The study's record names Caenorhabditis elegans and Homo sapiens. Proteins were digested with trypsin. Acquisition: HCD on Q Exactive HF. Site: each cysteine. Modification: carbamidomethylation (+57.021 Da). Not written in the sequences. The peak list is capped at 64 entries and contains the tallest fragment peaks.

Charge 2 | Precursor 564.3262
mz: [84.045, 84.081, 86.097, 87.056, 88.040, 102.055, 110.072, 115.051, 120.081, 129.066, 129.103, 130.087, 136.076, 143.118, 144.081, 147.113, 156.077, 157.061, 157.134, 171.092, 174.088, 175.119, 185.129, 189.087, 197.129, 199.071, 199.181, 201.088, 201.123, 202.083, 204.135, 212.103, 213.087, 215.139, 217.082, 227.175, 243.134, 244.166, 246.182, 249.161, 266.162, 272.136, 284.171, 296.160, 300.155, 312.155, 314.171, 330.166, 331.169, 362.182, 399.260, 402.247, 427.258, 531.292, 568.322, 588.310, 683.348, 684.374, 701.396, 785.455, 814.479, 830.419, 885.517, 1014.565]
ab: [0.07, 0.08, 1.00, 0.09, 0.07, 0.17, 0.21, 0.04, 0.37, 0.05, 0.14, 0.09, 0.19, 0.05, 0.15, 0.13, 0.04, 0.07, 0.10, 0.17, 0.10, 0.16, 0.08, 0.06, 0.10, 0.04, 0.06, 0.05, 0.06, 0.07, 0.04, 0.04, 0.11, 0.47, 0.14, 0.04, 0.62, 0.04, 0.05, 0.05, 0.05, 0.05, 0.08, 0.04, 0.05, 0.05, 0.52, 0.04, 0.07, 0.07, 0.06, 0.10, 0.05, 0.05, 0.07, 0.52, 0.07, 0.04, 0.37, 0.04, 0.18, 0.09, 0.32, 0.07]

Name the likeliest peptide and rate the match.
LEALIGELNR
Estimated confidence: very high
Also possible: -

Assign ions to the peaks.
y1 at 175.119 | y3 at 402.247 | y4 at 531.292 | y5 at 588.310 | y6 at 701.396 | y7 at 814.479 | y8 at 885.517 | y9 at 1014.565 | b2 at 243.134 | b3 at 314.171 | b4 at 427.258 | y2-NH3 at 272.136 | y6-NH3 at 684.374 | b3-H2O at 296.160 | a2 at 215.139 | a4 at 399.260 | internal AL-CO at 157.134 | internal AL at 185.129 | internal LI-CO at 199.181 | internal EA at 201.088 | internal LI at 227.175 | internal IGE at 300.155 | E-H2O immonium at 84.045 | L/I immonium at 86.097 | N immonium at 87.056 | E immonium at 102.055